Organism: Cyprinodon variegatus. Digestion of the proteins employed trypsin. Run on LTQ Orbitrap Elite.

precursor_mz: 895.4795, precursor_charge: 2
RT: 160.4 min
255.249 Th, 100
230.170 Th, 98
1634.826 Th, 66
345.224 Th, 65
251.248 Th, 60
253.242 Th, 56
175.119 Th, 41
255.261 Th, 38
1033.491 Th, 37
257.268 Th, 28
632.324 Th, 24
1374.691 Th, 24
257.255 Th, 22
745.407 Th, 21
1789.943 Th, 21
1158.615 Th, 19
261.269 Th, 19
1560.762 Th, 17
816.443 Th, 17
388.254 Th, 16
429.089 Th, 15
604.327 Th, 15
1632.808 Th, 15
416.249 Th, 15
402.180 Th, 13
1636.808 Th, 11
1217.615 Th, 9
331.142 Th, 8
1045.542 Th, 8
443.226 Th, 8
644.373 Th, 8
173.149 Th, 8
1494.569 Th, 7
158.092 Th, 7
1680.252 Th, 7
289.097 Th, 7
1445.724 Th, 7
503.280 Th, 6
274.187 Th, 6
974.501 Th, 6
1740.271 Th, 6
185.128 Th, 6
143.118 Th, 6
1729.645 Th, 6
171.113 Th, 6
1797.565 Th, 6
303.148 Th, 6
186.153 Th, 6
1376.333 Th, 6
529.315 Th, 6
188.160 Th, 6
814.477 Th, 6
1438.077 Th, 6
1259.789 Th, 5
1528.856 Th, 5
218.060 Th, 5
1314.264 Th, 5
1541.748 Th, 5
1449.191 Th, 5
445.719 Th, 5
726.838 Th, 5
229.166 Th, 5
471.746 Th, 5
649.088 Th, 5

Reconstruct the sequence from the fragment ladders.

The neutral mass is 1788.944 Da for the 2+ precursor at m/z 895.4795.

y series, read from the C-terminus, beginning at water plus a proton (19.018):
y1 175.119: +156.101 = R
y2 274.187: +99.068 = V
y3 345.224: +71.037 = A
y? 644.373: +299.149 = perhaps L/I + W (order unknown)
y? 814.477: +170.104 = perhaps A + V, or G + L/I (order unknown)
y? 974.501: +160.024 = C(+57.02)
y? 1045.542: +71.041 = A
y? 1158.615: +113.073 = L/I
y? 1374.691: +216.076 = perhaps D + T, or E + S (order unknown)
Going from the last y ion to the whole peptide (MH+): 415.26 = W with the terminal +229.16

Reading the b ions from the N-terminus, with a proton (1.007) as the start:
b1 416.249: +415.242 = W with the terminal +229.16
b2 503.280: +87.031 = S
b3 632.324: +129.044 = E
b4 745.407: +113.083 = L/I
b5 816.443: +71.036 = A
b7 1033.491: +217.048 = perhaps C(+57.02) + G (order unknown)
b9 1217.615: +184.124 = perhaps A + L/I (order unknown)
b11 1445.724: +228.109 = perhaps D + L/I, or E + V, or M + P (order unknown)
How far from the last b ion to MH+ minus water? 326.22 = a stretch of undetermined residues

b 1033.491 plus y 814.477 differs from the neutral mass plus two protons by 57.01 = G
b 1033.491 plus y 644.373 differs from the neutral mass plus two protons by 113.10 = L/I
b 1217.615 plus y 644.373 differs from the neutral mass plus two protons by 71.03 = A

From these steps alone: [TMT6plex]-WSELAC[Carbamidomethyl]GLA<228.109>AVR. Leu and Ile weigh the same, so both are written L.

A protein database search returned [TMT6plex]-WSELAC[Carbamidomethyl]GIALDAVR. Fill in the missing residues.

228.109 Da is LD, whose residues add up to 228.111.
Calculated mass 1788.940 Da; observed 1788.944 Da.

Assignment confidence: 99%
Assignments: y1 175.119; y2 274.187; y3 345.224; y6 644.373; y8 814.477; y9 974.501; y10 1045.542; y11 1158.615; y13 1374.691; b1 416.249; b2 503.280; b3 632.324; b4 745.407; b5 816.443; b7 1033.491; b9 1217.615; b11 1445.724; y1-NH3 158.092; y4-NH3 443.226; a1 388.254; a3 604.327; precursor 1789.943; internal AC[Carbamidomethyl]G 289.097; internal C[Carbamidomethyl]GI 331.142; internal LAC[Carbamidomethyl]G 402.180; whole tag 230.170